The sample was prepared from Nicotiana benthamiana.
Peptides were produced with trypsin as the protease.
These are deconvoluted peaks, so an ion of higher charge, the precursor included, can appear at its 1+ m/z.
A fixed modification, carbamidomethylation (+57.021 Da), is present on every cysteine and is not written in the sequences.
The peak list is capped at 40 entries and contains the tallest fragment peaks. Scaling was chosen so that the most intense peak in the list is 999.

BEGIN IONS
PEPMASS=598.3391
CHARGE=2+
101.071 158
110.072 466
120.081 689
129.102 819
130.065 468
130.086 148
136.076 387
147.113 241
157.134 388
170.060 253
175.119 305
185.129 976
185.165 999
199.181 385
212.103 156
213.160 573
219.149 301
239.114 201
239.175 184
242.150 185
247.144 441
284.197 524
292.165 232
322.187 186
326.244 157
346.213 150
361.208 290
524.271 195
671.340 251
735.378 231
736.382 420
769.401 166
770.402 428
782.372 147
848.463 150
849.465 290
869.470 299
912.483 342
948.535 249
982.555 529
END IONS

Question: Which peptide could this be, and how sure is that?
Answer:
1) LAVLQFYKVD (0.99)

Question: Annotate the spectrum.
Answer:
101.071: Q immonium
120.081: F immonium
136.076: Y immonium
157.134: a2
185.129: b2
284.197: b3
361.208: y3
524.271: y4
671.340: y5
782.372: y6-NH3
912.483: y7

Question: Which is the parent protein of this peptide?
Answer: Ubiquitin-40S ribosomal protein S27a-like (LOC104225033, A0A1U7WCX2, Nicotiana sylvestris), residues 100 to 109; the same sequence is also encoded elsewhere (other genes: 5).